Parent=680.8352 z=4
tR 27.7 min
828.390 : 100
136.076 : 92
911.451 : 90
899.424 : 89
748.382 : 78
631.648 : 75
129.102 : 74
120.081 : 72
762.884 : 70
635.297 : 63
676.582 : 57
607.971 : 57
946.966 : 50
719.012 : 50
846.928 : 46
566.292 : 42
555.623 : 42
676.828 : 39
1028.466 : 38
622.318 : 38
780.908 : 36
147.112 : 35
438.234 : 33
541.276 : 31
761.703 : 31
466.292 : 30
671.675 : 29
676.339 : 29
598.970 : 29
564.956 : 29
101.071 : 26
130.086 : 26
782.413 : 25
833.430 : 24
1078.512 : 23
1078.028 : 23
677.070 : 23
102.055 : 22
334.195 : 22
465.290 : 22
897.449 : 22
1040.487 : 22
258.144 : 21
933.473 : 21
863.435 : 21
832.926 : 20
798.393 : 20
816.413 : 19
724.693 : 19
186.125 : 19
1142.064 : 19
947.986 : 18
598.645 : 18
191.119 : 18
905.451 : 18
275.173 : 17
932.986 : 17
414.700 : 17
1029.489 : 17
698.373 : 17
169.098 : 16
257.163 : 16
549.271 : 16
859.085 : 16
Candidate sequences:
#1 FRMAELYEARKEPAEAFDQYQK (very high, 99%)
Formula: C122H182N32O37S
Theoretical neutral mass: 2719.3064 Da
Share of listed intensity explained: 73%
Backbone bonds with an ion: 14 of 21
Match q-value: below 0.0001
Organism: Akkermansia muciniphila
Order not shown by the fragments: F1-E5, A9-K11, F17-D18
Fragment ions: y6 at 828.390; imm. Y at 136.076; b7 at 911.451; y7 at 899.424; b6 at 748.382; b16^3 at 631.648; y1-H2O at 129.102; imm. F at 120.081; b12^2 at 762.884; b5 at 635.297; parent-NH3^4 at 676.582; b15^3 at 607.971; b16^2 at 946.966; b18^3 at 719.012; b14^2 at 846.928; y4 at 566.292; parent-NH3^4 iso1 at 676.828; y8 at 1028.466; y1 at 147.112; y3 at 438.234; b13^3 at 541.276; b19^3 at 761.703; parent-H2O^4 at 676.339; b14^3 at 564.956; imm. Q at 101.071; y1-NH3 at 130.086; b18^2 at 1078.028; imm. E at 102.055; b8 at 1040.487; y2-NH3 at 258.144; b19^2 at 1142.064; y15^2 at 905.451; y2 at 275.173; y6^2 at 414.700; b11^2 at 698.373; internal PA at 169.098; y2-H2O at 257.163; y4-NH3 at 549.271

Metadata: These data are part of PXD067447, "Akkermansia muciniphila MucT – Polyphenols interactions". Organism of origin: Akkermansia muciniphila ATCC BAA-835. Experimental condition: strain: MucT (ATCC BAA-835); material: cells; medium: basal medium; treatment: vehicle control; time: 21 h. Peptides were produced with trypsin as the protease. Fragment spectra were generated by HCD and measured on Orbitrap Exploris 480.